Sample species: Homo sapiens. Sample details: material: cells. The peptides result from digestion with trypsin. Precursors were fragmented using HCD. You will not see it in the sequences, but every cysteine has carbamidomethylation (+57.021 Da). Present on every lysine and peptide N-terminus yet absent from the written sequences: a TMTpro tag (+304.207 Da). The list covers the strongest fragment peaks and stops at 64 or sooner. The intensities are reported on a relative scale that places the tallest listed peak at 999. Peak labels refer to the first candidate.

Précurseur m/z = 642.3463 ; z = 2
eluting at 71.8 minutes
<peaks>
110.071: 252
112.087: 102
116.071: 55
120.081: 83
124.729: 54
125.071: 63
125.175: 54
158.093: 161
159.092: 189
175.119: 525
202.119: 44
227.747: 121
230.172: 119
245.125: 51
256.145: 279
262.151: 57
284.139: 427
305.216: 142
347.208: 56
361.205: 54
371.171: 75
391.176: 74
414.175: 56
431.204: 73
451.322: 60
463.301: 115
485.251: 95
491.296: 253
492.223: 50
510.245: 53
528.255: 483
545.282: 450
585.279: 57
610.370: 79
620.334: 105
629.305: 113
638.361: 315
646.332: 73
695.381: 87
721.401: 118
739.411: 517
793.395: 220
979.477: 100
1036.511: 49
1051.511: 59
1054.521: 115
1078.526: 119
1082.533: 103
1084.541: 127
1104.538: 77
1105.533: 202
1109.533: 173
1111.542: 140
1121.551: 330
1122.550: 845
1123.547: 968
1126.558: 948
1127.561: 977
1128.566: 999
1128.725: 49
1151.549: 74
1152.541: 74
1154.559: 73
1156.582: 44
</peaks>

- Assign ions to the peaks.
  175.119 = y1 | 262.151 = y2 | 545.282 = y4 | 646.332 = y5 | 793.395 = y6 | 491.296 = b1 | 638.361 = b2 | 739.411 = b3 | 158.093 = y1-NH3 | 245.125 = y2-NH3 | 431.204 = y3-NH3 | 528.255 = y4-NH3 | 629.305 = y5-NH3 | 721.401 = b3-H2O | 463.301 = a1 | 610.370 = a2 | 371.171 = internal-PWS | 112.087 = imm. R-NH3 | 120.081 = imm. F | 159.092 = imm. W | 305.216 = cleaved tag

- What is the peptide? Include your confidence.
  WFTPWSR
Conf.: high, 98%

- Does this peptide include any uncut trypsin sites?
  It has none.